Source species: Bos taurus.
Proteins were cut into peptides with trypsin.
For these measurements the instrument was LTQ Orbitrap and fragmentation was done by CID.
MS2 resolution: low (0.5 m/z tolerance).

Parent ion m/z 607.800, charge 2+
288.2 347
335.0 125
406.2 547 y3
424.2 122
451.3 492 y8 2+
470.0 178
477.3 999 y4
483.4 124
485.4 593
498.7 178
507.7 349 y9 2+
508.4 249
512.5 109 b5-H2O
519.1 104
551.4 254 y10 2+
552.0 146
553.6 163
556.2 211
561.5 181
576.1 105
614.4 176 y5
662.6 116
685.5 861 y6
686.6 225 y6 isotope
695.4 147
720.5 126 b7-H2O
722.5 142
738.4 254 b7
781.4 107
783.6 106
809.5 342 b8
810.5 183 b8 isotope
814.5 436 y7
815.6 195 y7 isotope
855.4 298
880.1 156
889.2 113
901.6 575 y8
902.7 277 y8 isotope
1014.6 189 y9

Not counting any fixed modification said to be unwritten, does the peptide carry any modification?
Yes - carbamidomethylation on C10.

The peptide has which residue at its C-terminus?
Arginine, written R.

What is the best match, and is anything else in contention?
LSLSEAHAAC(cam)R
Probability correct: 99%
Runners-up: none close

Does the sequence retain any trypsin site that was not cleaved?
Missed sites: 0.

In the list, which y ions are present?
y3, y4, y5, y6, y7, y8, y9 and y10.

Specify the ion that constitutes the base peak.
That peak, m/z 477.3, is y4: the last 4 residues (AACR), charge 1+.